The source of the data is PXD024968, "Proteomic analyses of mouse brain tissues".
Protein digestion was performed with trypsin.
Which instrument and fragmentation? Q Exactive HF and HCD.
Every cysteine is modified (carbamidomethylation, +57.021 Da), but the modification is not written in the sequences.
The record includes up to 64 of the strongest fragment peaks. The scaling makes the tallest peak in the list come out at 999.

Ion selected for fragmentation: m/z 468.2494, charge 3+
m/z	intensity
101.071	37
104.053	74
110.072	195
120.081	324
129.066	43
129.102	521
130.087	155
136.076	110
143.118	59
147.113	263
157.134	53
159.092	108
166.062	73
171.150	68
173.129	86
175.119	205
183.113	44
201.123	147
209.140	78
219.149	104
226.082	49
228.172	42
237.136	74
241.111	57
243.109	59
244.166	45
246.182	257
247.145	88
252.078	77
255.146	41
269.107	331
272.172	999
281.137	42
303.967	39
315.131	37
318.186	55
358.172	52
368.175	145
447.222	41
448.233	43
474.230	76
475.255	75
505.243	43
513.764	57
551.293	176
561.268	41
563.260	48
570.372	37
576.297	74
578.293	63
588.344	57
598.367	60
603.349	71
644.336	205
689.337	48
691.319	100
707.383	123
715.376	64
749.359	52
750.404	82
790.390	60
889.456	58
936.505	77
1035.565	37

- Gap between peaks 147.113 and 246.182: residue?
  The residue mass of valine (V) is 99.068, which matches the gap of 99.069.

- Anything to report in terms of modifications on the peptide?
  Nope.

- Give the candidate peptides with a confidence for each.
  MHVVWFKNDVK (firm)

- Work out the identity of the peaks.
  - 129.10: y_1-H2O
- 269.11: b_2
- 120.08: imm(F)
- 147.11: y_1
- 246.18: y_2
- 110.07: imm(H)
- 130.09: y_1-NH3
- 368.18: b_3
- 159.09: imm(W)
- 936.51: y_7
- 475.26: y_4
- 104.05: imm(M)
- 576.30: WFKN internal
- 603.35: y_5
- 241.11: a_2
- 358.17: KND internal
- 505.24: FKND internal
- 228.17: y_2-H2O
- 1035.57: y_8
Looks chimeric with: VFAENQAGLSDPR (3+), giving y_1 175.12, b_2 247.15, y_2 272.17, b_4 447.22, y_4 474.23, b_5 561.27, y_6 644.34, y_7 715.38